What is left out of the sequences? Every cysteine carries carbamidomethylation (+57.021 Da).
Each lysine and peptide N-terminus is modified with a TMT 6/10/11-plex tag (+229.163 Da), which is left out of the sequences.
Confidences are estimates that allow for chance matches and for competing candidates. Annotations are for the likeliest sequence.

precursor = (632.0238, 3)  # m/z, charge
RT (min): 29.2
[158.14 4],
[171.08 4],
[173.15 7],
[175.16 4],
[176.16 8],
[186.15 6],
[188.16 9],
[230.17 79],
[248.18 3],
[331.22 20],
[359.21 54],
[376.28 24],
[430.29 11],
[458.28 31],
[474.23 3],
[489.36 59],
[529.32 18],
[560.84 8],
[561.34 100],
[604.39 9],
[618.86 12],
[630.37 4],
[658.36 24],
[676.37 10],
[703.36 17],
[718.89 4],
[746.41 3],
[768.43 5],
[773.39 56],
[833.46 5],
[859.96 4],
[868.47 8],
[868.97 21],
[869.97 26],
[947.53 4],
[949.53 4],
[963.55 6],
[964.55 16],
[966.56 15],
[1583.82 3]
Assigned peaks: 376.28 y1; 489.36 y2; 604.39 y3; 561.34 y5^2; 618.86 y6^2; 718.89 y8^2; 768.43 y9^2; 359.21 b1; 458.28 b2; 529.32 b3; 658.36 b4; 773.39 b5; 703.36 b8^2; 331.22 a1; 430.29 a2; 630.37 a4; 947.53 p^2; 746.41 int(CKDI); 230.17 intact tag
Leading candidate: EVAEN[Deamidated]CKDIK (secure, 99%)
Mods: deamidation on N5; Theoretical neutral mass: 1893.0486 Da; Precursor mass error: +0.5 ppm; Backbone bonds with an ion: 8 of 9; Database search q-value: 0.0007; Source protein: Isocitrate dehydrogenase [NAD] subunit alpha, mitochondrial (Idh3a, Q9D6R2); Protein positions: 217-226; Protein's organism: Mus musculus; Measured neutral mass: 1893.050 Da

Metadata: This sample is of Mus musculus origin. Experimental condition: strain: C57BL/6 background; material: tibialis anterior muscle; health: mixed: healthy and Duchenne muscular dystrophy models; multiplexed genotypes: wild type, mdx, mdx52 (3 mice each); fraction: IEF fraction 33. Protein digestion was performed with trypsin. Instrument = Q Exactive; fragmentation = HCD.